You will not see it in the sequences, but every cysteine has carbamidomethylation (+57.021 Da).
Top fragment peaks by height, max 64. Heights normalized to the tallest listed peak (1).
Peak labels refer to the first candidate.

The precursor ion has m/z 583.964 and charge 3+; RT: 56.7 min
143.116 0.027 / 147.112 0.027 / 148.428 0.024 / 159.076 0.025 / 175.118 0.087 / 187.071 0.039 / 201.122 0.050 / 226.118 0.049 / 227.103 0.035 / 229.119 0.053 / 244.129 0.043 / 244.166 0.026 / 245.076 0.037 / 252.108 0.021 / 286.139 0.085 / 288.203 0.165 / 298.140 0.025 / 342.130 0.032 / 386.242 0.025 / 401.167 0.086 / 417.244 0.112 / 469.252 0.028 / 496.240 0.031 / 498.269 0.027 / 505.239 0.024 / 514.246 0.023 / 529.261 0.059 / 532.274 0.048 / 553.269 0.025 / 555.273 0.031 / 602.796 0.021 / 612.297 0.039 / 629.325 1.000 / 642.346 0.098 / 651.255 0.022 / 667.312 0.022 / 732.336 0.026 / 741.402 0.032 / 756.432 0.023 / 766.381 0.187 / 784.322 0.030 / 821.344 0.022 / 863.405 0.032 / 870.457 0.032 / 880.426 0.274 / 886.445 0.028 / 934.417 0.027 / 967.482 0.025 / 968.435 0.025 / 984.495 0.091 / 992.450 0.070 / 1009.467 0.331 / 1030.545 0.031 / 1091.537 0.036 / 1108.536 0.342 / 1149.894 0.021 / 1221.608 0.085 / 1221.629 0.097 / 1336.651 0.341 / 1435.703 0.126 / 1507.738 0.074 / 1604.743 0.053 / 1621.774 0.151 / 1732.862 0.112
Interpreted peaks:
- y1 +R, 175.118
- y2 +I, 288.203
- y3 +E, 417.244
- y4 +D, 532.274
- y5 +P, 629.325
- y6 +H, 766.381
- y7 +N, 880.426
- y8 +E, 1009.467
- y8++, 505.239
- y9 +V, 1108.536
- y10 +I, 1221.629
- y11 +D, 1336.651
- y12 +V, 1435.703
- y14 +DA, 1621.774
- b2 +KD, 244.129
- b5 +AVD, 529.261
- b6 +I, 642.346
- b8 +VE, 870.457
- b9 +N, 984.495
- b12++ +HPD, 667.312
- y5-NH3, 612.297
- y7-NH3, 863.405
- y8-NH3, 992.450
- y10-NH3++, 602.796
- y14-NH3, 1604.743
- b2-H2O, 226.118
- b2-NH3, 227.103
- b3-NH3, 298.140
- b9-NH3, 967.482
- internal DA-CO, 159.076
- internal DA, 187.071
- internal DI-CO, 201.122
- internal DI, 229.119
- internal DE, 245.076
- internal NH, 252.108
- internal DAV, 286.139
- internal PDE, 342.130
- internal DAVD, 401.167
First choice: KDAVDIVENHPDEIR
Confidence: 99%
Other contenders: nothing close
Modifications: none; Molecular formula: C74H120N22O27; Monoisotopic mass: 1748.8693 Da; Share of listed intensity explained: 83%; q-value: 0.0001; Protein: Uncharacterized protein (g.31530, A0A1B6GWY4); Position in protein: 77-91; Observed mass: 1748.870 Da; Residues the ladder does not order: none

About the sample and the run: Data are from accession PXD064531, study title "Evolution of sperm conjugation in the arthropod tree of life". Conditions of this sample: organism: Cuerna striata; material: spermatostyles (pooled from several males); extract: SDS-PAGE gel slice, in-gel tryptic digest; fraction: gel slice 3. Proteins were proteolysed with trypsin. The data come from Orbitrap Fusion Lumos.